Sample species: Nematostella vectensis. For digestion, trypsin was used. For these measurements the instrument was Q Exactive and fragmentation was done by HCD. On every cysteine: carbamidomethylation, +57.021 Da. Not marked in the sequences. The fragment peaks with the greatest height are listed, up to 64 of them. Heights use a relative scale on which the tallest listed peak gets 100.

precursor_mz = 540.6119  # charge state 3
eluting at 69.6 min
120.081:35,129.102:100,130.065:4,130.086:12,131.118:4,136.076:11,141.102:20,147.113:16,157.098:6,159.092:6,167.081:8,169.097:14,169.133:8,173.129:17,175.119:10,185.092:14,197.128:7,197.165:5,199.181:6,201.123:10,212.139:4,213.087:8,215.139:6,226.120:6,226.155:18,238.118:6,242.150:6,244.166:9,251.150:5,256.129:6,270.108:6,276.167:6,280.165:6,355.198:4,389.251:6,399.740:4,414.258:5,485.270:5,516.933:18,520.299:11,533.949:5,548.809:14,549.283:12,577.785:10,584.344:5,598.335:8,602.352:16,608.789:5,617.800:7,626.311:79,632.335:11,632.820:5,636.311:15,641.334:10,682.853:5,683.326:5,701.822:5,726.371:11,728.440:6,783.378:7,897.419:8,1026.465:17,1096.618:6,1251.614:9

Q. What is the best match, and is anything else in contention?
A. APSIPKENFSCLTR
Assignment confidence: 99%

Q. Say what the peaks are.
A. y1 +R at 175.119, y2 +T at 276.167, y3 +L at 389.251, y4 +C at 549.283, y5 +S at 636.311, y6 +F at 783.378, y7 +N at 897.419, y8 +E at 1026.465, y9 2+ +K at 577.785, y10 +P at 1251.614, y10 2+ at 626.311, y11 2+ +I at 682.853, y12 2+ +S at 726.371, y13 3+ +P at 516.933, b2 +AP at 169.097, b3 +S at 256.129, y10-NH3 2+ at 617.800, b3-H2O at 238.118, a2 at 141.102, internal PKE at 355.198, F immonium at 120.081